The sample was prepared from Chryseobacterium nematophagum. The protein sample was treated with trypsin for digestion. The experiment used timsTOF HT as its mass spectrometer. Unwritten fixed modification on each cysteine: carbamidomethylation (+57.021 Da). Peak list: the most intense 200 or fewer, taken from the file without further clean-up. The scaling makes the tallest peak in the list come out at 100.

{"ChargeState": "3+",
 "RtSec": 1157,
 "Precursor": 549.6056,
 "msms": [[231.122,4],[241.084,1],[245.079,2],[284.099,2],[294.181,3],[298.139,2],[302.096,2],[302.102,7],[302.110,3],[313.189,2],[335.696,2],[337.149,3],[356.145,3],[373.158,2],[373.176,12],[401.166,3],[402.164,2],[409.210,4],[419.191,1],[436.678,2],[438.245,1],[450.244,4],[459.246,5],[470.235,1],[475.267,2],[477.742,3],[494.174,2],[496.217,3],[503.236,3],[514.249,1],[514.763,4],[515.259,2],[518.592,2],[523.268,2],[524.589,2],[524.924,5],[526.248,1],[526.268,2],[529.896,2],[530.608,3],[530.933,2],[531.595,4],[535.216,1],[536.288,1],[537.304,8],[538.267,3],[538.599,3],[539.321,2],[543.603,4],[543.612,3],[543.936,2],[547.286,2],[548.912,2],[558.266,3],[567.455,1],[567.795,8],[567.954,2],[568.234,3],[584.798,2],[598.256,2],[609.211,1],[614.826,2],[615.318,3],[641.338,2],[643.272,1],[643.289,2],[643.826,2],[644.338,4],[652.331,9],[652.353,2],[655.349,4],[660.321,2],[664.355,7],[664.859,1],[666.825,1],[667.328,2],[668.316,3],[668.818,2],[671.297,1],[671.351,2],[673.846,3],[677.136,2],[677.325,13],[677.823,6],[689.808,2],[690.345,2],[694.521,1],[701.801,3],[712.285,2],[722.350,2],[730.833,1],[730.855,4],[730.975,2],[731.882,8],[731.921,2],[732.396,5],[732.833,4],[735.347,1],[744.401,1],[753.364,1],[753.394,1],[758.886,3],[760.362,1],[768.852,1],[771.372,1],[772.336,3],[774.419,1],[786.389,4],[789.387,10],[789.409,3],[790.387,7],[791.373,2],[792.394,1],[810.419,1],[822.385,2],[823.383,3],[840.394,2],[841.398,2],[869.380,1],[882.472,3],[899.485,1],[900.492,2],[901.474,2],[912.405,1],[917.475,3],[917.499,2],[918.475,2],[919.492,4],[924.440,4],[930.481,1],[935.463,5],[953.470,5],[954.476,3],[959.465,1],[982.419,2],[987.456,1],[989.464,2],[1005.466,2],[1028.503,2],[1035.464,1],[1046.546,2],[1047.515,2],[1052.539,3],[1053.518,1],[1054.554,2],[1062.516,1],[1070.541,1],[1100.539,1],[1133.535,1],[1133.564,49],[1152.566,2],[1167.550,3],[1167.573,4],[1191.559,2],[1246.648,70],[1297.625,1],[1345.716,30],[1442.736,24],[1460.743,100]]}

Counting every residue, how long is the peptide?
It has 14 residues.

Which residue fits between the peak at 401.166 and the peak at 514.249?
The gap is 113.083, which matches leucine or isoleucine (L/I), residue mass 113.084.

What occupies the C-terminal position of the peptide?
Lysine (K).

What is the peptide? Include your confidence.
GEDVISEKHDKDFK
Certainty: 99%

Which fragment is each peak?
1460.743 y12
1246.648 y10
1133.564 y9
1345.716 y11
1442.736 y12-H2O
677.325 b12²⁺
789.387 y6
652.331 y5
537.304 y4
664.355 y11-H2O²⁺
790.387 y6 M+1
677.823 b12²⁺ M+1
459.246 y7²⁺
409.210 y3
514.763 y8-H2O²⁺
450.244 y7-H2O²⁺
786.389 y13-H2O²⁺
543.603 precursor-H2O³⁺
401.166 b4
668.316 b12-H2O²⁺
496.217 internal HDKD
294.181 y2
917.475 y7
615.318 y10-NH3²⁺
841.398 b8-NH3
722.350 y12-NH3²⁺
614.826 y10-H2O²⁺
918.475 y7 M+1
1028.503 y8-H2O
302.096 b3
840.394 b8-H2O
543.936 precursor-H2O³⁺ M+1
668.818 b12-H2O²⁺ M+1
245.079 internal ED
1046.546 y8
664.859 y11-H2O²⁺ M+1
771.372 y6-H2O
899.485 y7-H2O
514.249 b5